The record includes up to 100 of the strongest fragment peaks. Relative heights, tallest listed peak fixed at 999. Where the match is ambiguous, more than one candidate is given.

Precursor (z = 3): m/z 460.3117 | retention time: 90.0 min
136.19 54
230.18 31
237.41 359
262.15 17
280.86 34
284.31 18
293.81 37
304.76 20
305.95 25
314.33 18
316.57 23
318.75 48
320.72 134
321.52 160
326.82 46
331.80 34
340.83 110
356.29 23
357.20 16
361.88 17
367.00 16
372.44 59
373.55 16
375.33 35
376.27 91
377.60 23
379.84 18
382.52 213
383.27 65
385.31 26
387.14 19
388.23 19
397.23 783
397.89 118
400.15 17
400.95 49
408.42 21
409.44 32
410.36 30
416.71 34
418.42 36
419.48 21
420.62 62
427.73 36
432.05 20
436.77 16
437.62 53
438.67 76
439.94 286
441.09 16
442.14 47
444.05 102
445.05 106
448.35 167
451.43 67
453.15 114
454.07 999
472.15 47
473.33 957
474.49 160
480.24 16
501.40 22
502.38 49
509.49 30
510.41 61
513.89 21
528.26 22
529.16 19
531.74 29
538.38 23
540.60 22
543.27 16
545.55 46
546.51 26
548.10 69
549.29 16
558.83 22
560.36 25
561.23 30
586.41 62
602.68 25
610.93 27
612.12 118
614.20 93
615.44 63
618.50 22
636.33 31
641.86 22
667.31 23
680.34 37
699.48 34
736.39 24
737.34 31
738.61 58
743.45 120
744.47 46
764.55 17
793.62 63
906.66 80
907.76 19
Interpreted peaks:
376.27  y1
473.33  y2
237.41  y2²⁺
586.41  y3
699.48  y4
680.34  b4
340.83  b4²⁺
793.62  b5
397.23  b5²⁺
906.66  b6
454.07  b6²⁺
445.05  b6-H2O²⁺
474.49  y2 M+1
907.76  b6 M+1
Peptide: (+229.16)-IHSILLPK(+229.16) (confidence 98%)
Modifications: a TMT 6/10/11-plex tag on the N-terminus and a TMT 6/10/11-plex tag on K8
Molecular formula: C60[13C]8H117N13[15N]2O14
Theoretical neutral mass: 1377.9114 Da
Precursor error: +1.4 ppm
Share of listed intensity explained: 49%
Precursor neutral mass: 1377.913 Da
Specificity: one end was not made by the enzyme

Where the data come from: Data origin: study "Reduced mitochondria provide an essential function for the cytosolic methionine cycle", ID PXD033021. The sample originates from Paratrimastix pyriformis. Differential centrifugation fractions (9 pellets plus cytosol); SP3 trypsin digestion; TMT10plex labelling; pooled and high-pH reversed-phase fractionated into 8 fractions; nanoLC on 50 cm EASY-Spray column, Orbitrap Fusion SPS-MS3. Sample conditions: material: cells; tmt channels: differential centrifugation subcellular fractions (LOPIT). The proteins were cleaved with trypsin. The instrument in this experiment was Orbitrap Fusion; ions were fragmented by CID. MS2 resolution: low (0.5 m/z tolerance).